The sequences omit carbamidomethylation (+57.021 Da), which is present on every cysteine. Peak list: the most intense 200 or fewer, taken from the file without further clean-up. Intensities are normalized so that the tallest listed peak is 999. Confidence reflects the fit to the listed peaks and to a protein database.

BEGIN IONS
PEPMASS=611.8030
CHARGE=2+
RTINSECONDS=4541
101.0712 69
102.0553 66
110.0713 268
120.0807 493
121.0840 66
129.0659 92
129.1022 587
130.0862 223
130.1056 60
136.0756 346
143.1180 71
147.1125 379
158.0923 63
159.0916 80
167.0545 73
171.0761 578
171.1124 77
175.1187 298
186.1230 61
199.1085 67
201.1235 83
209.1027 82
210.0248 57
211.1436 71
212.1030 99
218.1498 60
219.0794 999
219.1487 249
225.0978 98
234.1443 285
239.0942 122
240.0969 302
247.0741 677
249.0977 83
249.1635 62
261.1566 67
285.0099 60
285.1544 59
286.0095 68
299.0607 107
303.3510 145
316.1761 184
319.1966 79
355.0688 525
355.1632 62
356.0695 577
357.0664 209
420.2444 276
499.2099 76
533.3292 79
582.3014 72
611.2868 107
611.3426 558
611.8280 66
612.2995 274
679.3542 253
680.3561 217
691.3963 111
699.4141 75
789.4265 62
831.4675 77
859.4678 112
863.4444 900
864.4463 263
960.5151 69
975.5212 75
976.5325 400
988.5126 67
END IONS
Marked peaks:
- y(1), 147.1125
- y(2), 218.1498
- y(3), 319.1966
- y(4), 420.2444
- y(5), 533.3292
- y(7), 691.3963
- y(9), 863.4444
- y(10), 976.5325
- b(2), 247.0741
- y(1)-H2O, 129.1022
- y(1)-NH3, 130.0862
- y(2)-NH3, 201.1235
- a(2), 219.0794
- y(1)-H2O isotope, 130.1056
- y(9) isotope, 864.4463
ID: DMIGDSAITTAK
ID confidence: very strong
Chemical formula: C50H87N13O20S
Calculated mass: 1221.5911 Da
Matched intensity: 38%
Bonds covered: 8 of 11
Precursor neutral mass: 1221.591 Da

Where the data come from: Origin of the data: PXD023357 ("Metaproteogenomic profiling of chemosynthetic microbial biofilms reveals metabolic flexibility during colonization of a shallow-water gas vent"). Experimental condition: organism: microbial mat metagenome (Epsilon- and Gammaproteobacteria); material: filamentous microbial biofilm; setting: shallow-water marine gas vent, about 3 m depth; extract: total protein, Laemmli buffer and urea, in-gel trypsin digest; method: label-free nanoLC-MS/MS, C18, Q Exactive HF, data-dependent acquisition. Proteins were proteolysed with trypsin.